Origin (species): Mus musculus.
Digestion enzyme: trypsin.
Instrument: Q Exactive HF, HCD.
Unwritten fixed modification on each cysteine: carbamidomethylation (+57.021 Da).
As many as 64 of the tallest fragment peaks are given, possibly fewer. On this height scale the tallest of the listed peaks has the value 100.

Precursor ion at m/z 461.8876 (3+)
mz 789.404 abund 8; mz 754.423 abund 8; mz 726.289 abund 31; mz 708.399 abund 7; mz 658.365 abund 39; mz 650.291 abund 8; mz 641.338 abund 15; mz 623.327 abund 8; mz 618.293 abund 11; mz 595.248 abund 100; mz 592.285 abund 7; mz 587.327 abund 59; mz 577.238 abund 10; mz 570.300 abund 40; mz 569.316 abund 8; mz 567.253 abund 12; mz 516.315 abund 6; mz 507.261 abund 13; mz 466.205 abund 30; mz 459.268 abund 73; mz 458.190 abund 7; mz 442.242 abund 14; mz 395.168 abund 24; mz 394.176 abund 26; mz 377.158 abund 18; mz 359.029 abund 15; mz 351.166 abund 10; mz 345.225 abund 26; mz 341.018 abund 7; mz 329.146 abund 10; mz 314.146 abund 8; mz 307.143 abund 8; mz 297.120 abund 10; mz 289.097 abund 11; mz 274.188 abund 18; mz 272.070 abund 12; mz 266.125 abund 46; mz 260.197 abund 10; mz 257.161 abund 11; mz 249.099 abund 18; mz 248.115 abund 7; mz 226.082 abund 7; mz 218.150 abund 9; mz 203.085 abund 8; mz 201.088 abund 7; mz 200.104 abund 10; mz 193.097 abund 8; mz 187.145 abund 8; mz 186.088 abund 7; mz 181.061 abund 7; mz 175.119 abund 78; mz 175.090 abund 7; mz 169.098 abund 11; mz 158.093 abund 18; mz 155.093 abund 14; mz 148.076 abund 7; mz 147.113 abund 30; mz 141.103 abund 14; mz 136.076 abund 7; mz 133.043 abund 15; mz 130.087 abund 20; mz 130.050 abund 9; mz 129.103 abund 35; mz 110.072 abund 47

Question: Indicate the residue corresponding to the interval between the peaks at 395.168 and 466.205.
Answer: The difference is 71.037, which corresponds to alanine (A), residue mass 71.037.

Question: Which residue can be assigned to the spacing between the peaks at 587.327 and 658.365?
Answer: The difference is 71.038, which corresponds to alanine (A), residue mass 71.037.

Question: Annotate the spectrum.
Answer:
175.12 y1
274.19 y2
345.23 y3
459.27 y4
587.33 y5
658.37 y6
789.40 y7
266.13 b2
395.17 b3
466.21 b4
595.25 b5
726.29 b6
158.09 y1-NH3
257.16 y2-NH3
442.24 y4-NH3
570.30 y5-NH3
641.34 y6-NH3
248.12 b2-H2O
249.10 b2-NH3
377.16 b3-H2O
577.24 b5-H2O
567.25 a5
175.09 int. MA-CO
186.09 int. NA
200.10 int. AQ
201.09 int. EA
203.09 int. MA
314.15 int. AQN
329.15 int. QEA
458.19 int. QEAE
110.07 imm(H)

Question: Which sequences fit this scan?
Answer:
#1 HQEAEMAQNAVR | 99%

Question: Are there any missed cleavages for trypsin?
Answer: No missed sites.

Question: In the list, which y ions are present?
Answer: y1, y2, y3, y4, y5, y6 and y7.